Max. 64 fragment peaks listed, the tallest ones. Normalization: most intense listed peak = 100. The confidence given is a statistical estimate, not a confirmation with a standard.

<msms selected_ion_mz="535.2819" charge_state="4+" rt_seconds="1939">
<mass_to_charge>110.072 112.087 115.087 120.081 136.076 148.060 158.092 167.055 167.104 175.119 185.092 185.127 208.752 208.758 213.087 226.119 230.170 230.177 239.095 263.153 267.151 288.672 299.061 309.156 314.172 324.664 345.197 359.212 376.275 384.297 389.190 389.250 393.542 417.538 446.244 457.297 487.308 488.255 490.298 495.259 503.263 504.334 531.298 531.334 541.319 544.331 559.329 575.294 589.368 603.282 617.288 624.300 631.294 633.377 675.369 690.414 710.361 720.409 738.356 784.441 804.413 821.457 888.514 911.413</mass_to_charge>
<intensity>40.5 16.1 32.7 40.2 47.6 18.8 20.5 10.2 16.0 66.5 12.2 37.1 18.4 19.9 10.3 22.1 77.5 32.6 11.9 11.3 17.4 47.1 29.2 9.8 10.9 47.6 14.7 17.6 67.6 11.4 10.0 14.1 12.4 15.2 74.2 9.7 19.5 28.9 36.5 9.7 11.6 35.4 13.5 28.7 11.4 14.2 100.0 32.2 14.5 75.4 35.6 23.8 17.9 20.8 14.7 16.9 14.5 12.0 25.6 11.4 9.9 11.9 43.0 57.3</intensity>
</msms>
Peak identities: 175.119 (y(1) +R), 389.250 (y(3) +TL), 490.298 (y(4) +T), 589.368 (y(5) +V), 690.414 (y(6) +T), 888.514 (y(8) +PT), 359.212 (b(1) +(tmt)-E), 488.255 (b(2) +E), 603.282 (b(3) +D), 417.538 (b(8)+++), 158.092 (y(1)-NH3), 617.288 (b(8)-NH3++), 112.087 (Imm-R-NH3), 136.076 (Imm-Y), 230.170 (cleaved tag)
Best candidate: (tmt)-EEDGRYRDPTTVTTLR
Est. probability: 0.99
Error: +0.9 ppm; Intensity explained: 31%; Cleavages seen: 9 of 15; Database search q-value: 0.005; From protein: Serine/threonine-protein phosphatase 2A 55 kDa regulatory subunit B alpha isoform (PPP2R2A, P63151); Protein positions: 138-153; Order not shown by the fragments: G4-D8, P9-T10, T14-L15

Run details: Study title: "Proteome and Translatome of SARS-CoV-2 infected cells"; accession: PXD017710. Origin (species): Homo sapiens. Experimental condition: run type: fraction series; material: cells; fraction: 2. Protein digestion was performed with trypsin. Data were collected with HCD fragmentation on Q Exactive HF.